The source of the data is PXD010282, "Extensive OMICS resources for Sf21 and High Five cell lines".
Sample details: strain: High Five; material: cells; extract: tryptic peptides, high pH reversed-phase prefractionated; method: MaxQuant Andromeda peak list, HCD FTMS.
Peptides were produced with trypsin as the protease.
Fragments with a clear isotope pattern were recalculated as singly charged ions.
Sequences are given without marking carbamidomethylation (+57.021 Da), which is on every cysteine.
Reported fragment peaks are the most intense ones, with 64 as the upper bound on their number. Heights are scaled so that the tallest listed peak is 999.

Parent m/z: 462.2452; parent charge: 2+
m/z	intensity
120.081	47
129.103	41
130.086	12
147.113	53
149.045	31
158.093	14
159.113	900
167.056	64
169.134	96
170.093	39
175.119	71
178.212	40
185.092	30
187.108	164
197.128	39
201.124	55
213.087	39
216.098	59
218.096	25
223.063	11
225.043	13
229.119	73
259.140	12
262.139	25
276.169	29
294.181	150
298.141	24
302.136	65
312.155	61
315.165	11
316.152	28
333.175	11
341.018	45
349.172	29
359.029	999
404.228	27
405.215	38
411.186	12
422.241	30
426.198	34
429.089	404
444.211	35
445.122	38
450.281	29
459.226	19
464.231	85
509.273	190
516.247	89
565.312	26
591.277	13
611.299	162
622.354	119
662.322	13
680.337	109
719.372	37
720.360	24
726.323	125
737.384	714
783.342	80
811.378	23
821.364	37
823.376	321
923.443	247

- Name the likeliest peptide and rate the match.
  - SVDLSQFK | 99%

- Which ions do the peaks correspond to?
  147.113: y1 | 294.181: y2 | 422.241: y3 | 509.273: y4 | 622.354: y5 | 737.384: y6 | 187.108: b2 | 302.136: b3 | 129.103: y1-H2O | 130.086: y1-NH3 | 276.169: y2-H2O | 404.228: y3-H2O | 405.215: y3-NH3 | 719.372: y6-H2O | 720.360: y6-NH3 | 159.113: a2 | 298.141: int(DLS-H2O) | 316.152: int(DLS) | 444.211: int(DLSQ) | 120.081: imm. F

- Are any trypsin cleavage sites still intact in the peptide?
  No.

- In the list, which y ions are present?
  y1, y2, y3, y4, y5 and y6.

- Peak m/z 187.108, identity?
  You are looking at b2 at m/z 187.108, which corresponds to the first 2 residues (SV), charge 1+.

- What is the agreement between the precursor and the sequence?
  Calculation gives m/z 462.2453, hence an error of -0.2 ppm.